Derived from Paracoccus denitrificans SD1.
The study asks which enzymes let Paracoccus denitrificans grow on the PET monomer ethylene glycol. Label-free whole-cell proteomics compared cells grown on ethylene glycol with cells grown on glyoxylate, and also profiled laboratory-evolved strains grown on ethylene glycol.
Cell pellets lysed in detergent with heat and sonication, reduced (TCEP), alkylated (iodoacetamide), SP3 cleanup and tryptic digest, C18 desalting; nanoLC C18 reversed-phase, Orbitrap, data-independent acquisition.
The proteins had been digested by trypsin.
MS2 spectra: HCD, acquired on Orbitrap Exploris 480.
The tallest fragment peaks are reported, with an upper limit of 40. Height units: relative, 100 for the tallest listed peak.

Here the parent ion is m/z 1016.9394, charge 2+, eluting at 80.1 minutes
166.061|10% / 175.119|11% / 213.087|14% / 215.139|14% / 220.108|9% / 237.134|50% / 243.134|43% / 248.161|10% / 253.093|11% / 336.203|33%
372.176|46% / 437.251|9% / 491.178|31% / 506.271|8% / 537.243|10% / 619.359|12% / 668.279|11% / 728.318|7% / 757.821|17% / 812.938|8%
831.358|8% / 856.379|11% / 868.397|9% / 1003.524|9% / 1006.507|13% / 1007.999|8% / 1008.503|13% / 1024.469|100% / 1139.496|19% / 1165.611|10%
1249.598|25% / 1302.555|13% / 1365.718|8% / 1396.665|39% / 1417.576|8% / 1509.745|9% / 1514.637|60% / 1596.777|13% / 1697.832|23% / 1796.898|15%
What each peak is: 175.119 = y1 | 213.087 = int PD | 215.139 = a2 | 243.134 = b2 | 372.176 = b3 | 491.178 = int PDYD | 728.318 = y6 | 757.821 = y14²⁺ | 831.358 = y15²⁺ | 856.379 = y8 | 1024.469 = y10 | 1139.496 = y11 | 1302.555 = y12 | 1417.576 = y13 | 1514.637 = y14
Top candidate: IEEFPDYDPAGAMAYMGR
Conf.: high
Also possible: none
Mods: none; Molecular formula: C90H129N21O29S2; Precursor error: -3.1 ppm; Backbone bonds with an ion: 10 of 17; Protein: Glycosyl transferase, family 25 (Pden_2757, A1B5P7); Precursor neutral mass: 2031.864 Da; Residues whose order the peaks leave open: I1-E2, P9-A10, G11-A12, M13-G17